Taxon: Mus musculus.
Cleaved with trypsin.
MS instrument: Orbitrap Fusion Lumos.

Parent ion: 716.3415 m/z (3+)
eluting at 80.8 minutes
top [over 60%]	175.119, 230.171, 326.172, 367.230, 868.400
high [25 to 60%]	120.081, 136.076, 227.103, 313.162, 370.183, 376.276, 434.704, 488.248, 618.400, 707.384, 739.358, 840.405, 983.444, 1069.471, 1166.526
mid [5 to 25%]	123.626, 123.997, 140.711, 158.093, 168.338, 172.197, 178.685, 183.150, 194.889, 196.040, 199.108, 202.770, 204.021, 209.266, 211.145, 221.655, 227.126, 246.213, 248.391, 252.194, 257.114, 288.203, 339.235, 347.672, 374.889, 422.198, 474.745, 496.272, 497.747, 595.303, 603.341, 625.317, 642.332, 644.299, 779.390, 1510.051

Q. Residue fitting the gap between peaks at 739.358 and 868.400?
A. Delta = 129.042; match: glutamate (E) (residue mass 129.043).

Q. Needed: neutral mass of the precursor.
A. Subtract 1.00728 from the m/z and multiply the result by 3: 2146.003 Da.

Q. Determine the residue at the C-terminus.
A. Arginine [R].

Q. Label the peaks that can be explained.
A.
- 175.119: y1
- 707.384: y6
- 1069.471: y9
- 1166.526: y10
- 367.230: b1
- 496.272: b2
- 625.317: b3
- 313.162: b3++
- 739.358: b4
- 370.183: b4++
- 868.400: b5
- 434.704: b5++
- 158.093: y1-NH3
- 339.235: a1
- 840.405: a5
- 183.150: int. IP-CO
- 211.145: int. IP
- 120.081: immonium F
- 230.171: cleaved tag

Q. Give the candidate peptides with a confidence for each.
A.
1) [+229.1629]-HEENEIPSC[+57.0215]DLSNFAR (99%)

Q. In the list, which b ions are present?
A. b1, b2, b3, b4 and b5.

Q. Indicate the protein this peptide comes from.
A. Teneurin-4 (Tenm4, Q3UHK6), residues 1005 to 1020.

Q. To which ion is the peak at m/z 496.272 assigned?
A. Peak at m/z 496.272, assigned b2: the first 2 residues (HE), charge 1+.

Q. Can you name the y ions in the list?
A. y1, y6, y9 and y10.